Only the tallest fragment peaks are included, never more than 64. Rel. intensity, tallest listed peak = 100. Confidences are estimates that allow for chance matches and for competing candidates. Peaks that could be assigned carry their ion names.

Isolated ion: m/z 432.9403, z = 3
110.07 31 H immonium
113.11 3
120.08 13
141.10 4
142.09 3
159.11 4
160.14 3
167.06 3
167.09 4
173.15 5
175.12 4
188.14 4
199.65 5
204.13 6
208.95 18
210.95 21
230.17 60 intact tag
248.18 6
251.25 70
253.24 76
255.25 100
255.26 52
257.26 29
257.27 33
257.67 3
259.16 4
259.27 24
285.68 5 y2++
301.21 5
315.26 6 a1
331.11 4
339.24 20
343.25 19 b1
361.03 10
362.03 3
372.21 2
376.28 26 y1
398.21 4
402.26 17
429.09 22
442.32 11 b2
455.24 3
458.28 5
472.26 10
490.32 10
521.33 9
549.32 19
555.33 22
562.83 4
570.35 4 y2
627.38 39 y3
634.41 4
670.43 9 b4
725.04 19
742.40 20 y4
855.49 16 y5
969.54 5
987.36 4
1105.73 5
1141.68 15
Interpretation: (+229.16)-LVIDGH(+57.02)K(+229.16)
Certainty: 0.90
Close rivals: nothing close
Monoisotopic mass: 1295.7967 Da | Error: +1.8 ppm | Bond coverage: 6 of 6 | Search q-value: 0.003 | Taxon: Cyprinodon variegatus | Stretches of unproven order: none

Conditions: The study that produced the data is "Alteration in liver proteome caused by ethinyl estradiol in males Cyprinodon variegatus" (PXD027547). Sample source (organism): Cyprinodon variegatus. The sample: run type: fraction series; material: liver; sex: male; TMT mix: 5 ethinyl estradiol 100 ng/L pools and 5 solvent control (DMSO) pools; time: 7 days exposure. The protease here was trypsin. Tandem mass spectra were obtained on LTQ Orbitrap Elite.